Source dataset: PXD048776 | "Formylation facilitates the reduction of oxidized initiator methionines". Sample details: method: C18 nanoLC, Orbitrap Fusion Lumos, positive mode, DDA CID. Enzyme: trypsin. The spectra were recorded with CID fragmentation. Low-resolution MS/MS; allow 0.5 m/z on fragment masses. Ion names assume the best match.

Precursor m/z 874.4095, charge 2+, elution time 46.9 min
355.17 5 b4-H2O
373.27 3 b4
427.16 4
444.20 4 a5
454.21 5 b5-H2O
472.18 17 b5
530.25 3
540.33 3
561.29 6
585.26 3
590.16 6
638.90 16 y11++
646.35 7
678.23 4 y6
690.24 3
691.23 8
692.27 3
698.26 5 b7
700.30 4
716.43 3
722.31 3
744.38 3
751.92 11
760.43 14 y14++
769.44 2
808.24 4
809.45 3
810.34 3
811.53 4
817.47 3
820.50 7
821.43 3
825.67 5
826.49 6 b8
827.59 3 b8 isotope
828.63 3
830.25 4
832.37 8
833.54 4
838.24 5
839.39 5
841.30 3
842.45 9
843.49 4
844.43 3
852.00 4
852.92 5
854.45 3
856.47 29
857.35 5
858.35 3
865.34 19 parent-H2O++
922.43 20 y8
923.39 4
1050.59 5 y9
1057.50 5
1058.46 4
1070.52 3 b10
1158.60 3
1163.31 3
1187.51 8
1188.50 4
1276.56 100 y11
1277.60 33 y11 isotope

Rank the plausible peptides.
VESGVPEQPFGSEETR
Assignment confidence: 99%
Runners-up: none close